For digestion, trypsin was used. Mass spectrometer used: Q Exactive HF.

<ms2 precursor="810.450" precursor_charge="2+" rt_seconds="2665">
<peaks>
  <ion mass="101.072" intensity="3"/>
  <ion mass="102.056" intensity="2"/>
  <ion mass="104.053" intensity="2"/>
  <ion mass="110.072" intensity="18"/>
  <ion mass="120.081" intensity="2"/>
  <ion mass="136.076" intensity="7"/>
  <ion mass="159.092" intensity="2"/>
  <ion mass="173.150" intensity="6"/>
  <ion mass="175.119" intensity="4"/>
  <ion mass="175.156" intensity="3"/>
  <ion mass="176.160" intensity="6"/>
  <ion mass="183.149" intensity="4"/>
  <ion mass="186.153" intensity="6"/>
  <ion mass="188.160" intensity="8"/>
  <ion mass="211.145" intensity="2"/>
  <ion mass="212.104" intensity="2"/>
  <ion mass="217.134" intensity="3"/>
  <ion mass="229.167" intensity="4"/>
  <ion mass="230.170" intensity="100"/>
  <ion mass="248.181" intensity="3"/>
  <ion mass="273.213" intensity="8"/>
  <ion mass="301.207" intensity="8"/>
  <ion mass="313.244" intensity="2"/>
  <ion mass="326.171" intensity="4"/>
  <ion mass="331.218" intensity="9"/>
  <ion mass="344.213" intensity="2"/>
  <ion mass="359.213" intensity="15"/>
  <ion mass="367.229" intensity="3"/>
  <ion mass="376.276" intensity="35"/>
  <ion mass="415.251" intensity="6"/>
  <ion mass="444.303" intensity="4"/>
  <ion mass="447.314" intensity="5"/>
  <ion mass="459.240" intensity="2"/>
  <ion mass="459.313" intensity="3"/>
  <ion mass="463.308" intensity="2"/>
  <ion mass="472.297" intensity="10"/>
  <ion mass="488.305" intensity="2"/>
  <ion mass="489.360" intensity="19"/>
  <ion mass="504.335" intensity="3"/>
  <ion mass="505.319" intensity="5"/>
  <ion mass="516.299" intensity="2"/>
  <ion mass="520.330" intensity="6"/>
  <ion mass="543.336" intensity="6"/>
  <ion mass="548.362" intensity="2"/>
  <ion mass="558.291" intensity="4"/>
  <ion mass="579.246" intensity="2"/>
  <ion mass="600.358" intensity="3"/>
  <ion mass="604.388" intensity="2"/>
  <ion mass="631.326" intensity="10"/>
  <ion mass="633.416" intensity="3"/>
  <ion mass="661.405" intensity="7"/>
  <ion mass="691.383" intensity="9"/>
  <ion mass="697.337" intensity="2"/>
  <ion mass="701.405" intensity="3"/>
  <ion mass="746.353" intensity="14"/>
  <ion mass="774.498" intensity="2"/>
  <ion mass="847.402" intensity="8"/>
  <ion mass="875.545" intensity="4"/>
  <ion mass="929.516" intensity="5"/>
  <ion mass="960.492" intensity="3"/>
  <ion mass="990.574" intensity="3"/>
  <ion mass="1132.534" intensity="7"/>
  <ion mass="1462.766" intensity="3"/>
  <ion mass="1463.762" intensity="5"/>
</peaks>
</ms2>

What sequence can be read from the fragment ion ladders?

Precursor (2+) at m/z 810.450: neutral mass 1618.885 Da.

The y ladder begins at 19.018 (water plus a proton) and is read from the C-terminus:
y1 376.276: +357.258 = K(+229.16)
y2 505.319: +129.043 = E
y ion 691.383: +186.064 = tentatively W, or A + D, or E + G, order unknown
Subtract the last y ion from the whole peptide (MH+): 928.51 = a gap of unknown composition

b series, N-terminal residue first, counted from a proton (1.007):
b1 359.213: +358.206 = E with the terminal +229.16
b2 472.297: +113.084 = L/I
b3 543.336: +71.039 = A
b4 600.358: +57.022 = G
b5 701.405: +101.047 = T
b7 929.516: +228.111 = tentatively D + L/I, or E + V, or M + P, order unknown

So far the sequence reads (+229.16)-ELAGT{228.111}{186.064}EK(+229.16), with masses in place of the unread parts. I and L are not distinguished.

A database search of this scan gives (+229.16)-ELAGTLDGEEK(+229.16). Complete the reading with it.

LD accounts for the 228.111 gap (calc. 228.111).
GE accounts for the 186.064 gap (calc. 186.064).
Total: 1618.882 Da calculated, 1618.885 Da from the precursor.

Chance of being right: 0.99
Peak annotations: whole tag at 230.170 | y1 at 376.276 | b1 at 359.213 | b2 at 472.297 | y4 at 691.383 | a1 at 331.218 | b3 at 543.336 | y2 at 505.319 | b7 at 929.516 | a2 at 444.303 | b5 at 701.405 | b4 at 600.358 | E immonium at 102.056